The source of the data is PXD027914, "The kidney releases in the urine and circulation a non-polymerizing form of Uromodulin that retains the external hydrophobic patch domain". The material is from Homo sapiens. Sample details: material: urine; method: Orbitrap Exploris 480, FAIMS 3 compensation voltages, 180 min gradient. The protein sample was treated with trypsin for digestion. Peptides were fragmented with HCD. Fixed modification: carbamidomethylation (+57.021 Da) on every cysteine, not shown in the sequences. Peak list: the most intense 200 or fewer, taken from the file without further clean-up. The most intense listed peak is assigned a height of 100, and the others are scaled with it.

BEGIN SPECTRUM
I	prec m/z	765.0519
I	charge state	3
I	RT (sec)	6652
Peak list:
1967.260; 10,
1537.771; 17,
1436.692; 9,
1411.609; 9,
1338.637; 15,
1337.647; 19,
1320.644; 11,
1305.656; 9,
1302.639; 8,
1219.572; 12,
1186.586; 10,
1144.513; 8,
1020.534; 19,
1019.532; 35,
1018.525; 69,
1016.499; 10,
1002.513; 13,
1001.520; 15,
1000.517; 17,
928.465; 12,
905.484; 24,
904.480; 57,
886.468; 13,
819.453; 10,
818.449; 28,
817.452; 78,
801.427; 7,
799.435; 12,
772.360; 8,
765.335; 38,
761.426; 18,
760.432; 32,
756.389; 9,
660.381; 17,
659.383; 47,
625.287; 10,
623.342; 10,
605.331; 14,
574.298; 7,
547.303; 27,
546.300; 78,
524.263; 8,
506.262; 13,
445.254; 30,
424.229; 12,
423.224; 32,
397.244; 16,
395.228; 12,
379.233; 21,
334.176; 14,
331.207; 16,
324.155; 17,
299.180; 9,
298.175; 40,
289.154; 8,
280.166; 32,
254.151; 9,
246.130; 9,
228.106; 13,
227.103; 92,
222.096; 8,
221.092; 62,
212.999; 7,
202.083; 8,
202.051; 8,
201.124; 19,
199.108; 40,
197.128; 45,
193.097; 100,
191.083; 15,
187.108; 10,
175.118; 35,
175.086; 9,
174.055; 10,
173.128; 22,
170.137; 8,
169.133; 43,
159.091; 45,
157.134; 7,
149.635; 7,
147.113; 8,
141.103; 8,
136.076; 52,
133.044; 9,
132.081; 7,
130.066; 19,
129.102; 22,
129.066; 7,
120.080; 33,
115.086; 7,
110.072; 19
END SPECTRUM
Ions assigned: 193.097 is a2+, 227.103 is internal-PE, 546.300 is y5+, 817.452 is y8+, 1018.525 is y10+, 221.092 is b2+, 904.480 is y9+, 136.076 is imm. Y, 659.383 is y6+, 159.091 is imm. W, 197.128 is internal-PV, 169.133 is internal-PV-CO, 199.108 is internal-PE-CO, 298.175 is internal-PVT, 1019.532 is y10+ 13C, 175.118 is y1+, 423.224 is internal-PEPV, 280.166 is internal-PVT-H2O, 760.432 is y7+, 445.254 is y4+, 818.449 is y8+ 13C, 547.303 is y5+ 13C, 905.484 is y9+ 13C, 173.128 is internal-VT-CO, 1020.534 is y10+ 13C2, 1337.647 is y12+, 201.124 is internal-VT, 324.155 is internal-PEP, 1537.771 is y14+, 660.381 is y6+ 13C, 1000.517 is y10-H2O+, 397.244 is internal-PVTV, 331.207 is y3+, 1001.520 is y10-H2O+ 13C, 334.176 is b3+, 228.106 is internal-PE 13C, 886.468 is y9-H2O+, 799.435 is y8-H2O+, 1219.572 is y11-NH3+, 424.229 is internal-PEPV 13C, 623.342 is internal-PEPVTV, 819.453 is y8+ 13C2, 1436.692 is y13+, 756.389 is b7+, 299.180 is internal-PVT 13C, 222.096 is b2+ 13C, 170.137 is internal-PV-CO 13C, 202.083 is internal-NS
Candidate peptides: {"GYLPEPVTVTW(+31.99)NSGTLTNGVR": "90%"}
Mods: dioxidation on W11
Elemental formula: C101H157N27O34
Monoisotopic mass: 2292.1386 Da
Error: -2.1 ppm
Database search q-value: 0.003
Observed mass: 2292.134 Da
Stretches of unproven order: G1-Y2, P4-V7, T10-W11, G19-V20